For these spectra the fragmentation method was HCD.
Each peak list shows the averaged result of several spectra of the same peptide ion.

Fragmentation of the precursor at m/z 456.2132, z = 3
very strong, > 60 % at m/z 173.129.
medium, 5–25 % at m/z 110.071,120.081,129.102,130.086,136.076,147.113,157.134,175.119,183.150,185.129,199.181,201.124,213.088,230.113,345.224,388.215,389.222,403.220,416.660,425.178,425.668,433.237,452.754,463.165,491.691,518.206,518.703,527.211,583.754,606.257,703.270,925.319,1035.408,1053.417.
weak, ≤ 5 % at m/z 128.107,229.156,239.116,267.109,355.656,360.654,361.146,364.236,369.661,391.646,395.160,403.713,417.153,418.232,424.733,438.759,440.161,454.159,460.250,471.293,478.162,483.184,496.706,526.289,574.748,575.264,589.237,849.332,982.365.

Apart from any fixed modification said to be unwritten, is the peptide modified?
Yep: a potassium ion in place of a proton on D7.

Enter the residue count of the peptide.
Residue count: 12.

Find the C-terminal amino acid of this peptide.
That is lysine (K).

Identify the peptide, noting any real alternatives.
SLIADEDNPNLK and a potassium ion in place of a proton (+37.956 Da), position not fixed by the fragments, probability 99%

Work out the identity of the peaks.
129.10 (y1-H2O) | 130.09 (y1-NH3) | 147.11 (y1) | 157.13 (int. IA-CO) | 173.13 (a2) | 185.13 (int. IA) | 201.12 (b2) | 360.65 (y6-H2O++) | 361.15 (y6-NH3++) | 369.66 (y6++) | 425.18 (y7-H2O++) | 425.67 (y7-NH3++) | 471.29 (y4) | 483.18 (y8-NH3++) | 491.69 (y8++) | 518.21 (y9-H2O++) | 518.70 (y9-NH3++) | 527.21 (y9++) | 574.75 (y10-H2O++) | 575.26 (y10-NH3++) | 583.75 (y10++) | 849.33 (y7-H2O) | 982.37 (y8) | 1035.41 (y9-H2O) | 1053.42 (y9)

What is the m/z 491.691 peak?
You are looking at y8++ at m/z 491.691, which corresponds to the last 8 residues (DEDNPNLK), charge 2+.

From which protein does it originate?
Iron-sulfur cluster insertion protein ErpA (erpA, P0ACC3), residues 21 to 32.

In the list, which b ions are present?
b2.

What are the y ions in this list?
y1, y4, y6, y8, y9 and y10.